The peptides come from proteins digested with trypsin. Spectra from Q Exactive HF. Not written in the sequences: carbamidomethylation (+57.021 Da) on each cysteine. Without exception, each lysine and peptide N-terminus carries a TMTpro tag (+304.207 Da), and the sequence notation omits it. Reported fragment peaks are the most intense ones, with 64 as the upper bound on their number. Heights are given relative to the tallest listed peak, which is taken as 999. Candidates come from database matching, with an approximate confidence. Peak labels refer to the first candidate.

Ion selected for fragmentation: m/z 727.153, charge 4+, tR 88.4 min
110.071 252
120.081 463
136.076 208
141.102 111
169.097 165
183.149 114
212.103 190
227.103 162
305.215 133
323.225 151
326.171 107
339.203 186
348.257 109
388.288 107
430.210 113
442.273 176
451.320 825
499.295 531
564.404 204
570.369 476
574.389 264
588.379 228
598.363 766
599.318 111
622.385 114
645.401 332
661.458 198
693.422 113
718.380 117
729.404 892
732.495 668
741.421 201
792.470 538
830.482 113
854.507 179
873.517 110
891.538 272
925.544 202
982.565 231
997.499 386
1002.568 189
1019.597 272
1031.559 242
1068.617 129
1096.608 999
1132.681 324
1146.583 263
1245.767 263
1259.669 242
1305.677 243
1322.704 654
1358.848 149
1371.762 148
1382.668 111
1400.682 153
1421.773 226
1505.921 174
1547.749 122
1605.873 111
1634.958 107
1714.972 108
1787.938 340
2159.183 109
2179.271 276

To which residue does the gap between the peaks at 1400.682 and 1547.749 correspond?
Observed 147.067, residue mass 147.068, matched to phenylalanine (F).

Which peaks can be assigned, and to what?
y1 451.32, y2 588.38, y3 645.40, y4 792.47, y5 891.54, y6 1019.60, y7 1132.68, y8 1245.77, y9 1358.85, y10 1505.92, y11 1634.96, b1 442.27, b2 499.30, b3 598.36, b4 729.40, b10 1400.68, b11 1547.75, y6-NH3 1002.57, y16-H2O 2159.18, b10-H2O 1382.67, a3 570.37, internal PN 212.10, H immonium 110.07, F immonium 120.08, cleaved tag 305.22

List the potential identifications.
HGVMPNTETEFLLIQVFGHK
Est. probability: 0.99

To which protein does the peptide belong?
Evolutionarily conserved signaling intermediate in Toll pathway, mitochondrial (Ecsit, Q5XIC2), residues 170 to 189.